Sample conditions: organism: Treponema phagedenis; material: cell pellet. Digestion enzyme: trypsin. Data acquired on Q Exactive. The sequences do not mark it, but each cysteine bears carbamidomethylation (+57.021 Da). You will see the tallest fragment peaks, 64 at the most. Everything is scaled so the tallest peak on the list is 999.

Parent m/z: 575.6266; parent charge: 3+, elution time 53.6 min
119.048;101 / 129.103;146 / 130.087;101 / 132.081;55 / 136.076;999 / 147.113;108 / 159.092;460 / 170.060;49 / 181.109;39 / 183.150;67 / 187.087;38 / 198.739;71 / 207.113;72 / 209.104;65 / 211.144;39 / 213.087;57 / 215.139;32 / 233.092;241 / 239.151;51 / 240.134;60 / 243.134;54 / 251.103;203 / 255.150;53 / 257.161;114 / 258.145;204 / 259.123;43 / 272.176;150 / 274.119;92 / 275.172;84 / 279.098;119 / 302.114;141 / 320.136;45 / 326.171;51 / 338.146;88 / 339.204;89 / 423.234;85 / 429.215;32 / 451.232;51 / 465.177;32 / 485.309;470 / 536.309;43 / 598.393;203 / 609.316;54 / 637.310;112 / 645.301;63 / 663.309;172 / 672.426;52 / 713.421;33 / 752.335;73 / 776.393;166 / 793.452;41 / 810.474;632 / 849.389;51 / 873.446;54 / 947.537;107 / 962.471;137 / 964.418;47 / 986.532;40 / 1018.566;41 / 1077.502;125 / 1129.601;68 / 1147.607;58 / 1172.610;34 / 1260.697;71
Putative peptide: YDWIEAHPDIPIQK (99%)
Calculated monoisotopic mass: 1723.8570 Da
Explained intensity: 70%
Bonds covered: 11 of 13
Source protein: Uncharacterized protein (TPHV1_90089, A0A0B7H2J4)
Position in protein: 216-229
Order taken from the database: Y1-D2, P11-I12
Fragment assignments: y1-H2O at 129.103, y1-NH3 at 130.087, immonium Y at 136.076, y1 at 147.113, immonium W at 159.092, internal-AH-CO at 181.109, internal-IP-CO at 183.150, internal-AH at 209.104, internal-IP at 211.144, internal-PD at 213.087, internal-IE-CO at 215.139, internal-IE at 243.134, a2 at 251.103, y2-H2O at 257.161, y2-NH3 at 258.145, internal-DW-CO at 274.119, y2 at 275.172, b2 at 279.098, internal-DW at 302.114, internal-EAH-H2O at 320.136, internal-PDI at 326.171, internal-EAH at 338.146, internal-PIQ at 339.204, internal-WIE at 429.215, internal-IEAH at 451.232, b3 at 465.177, y4 at 485.309, internal-PDIPI at 536.309, y5 at 598.393, y6 at 713.421, y7-NH3 at 793.452, y7 at 810.474, y8 at 947.537, y9 at 1018.566, y10-H2O at 1129.601, y10 at 1147.607, y11 at 1260.697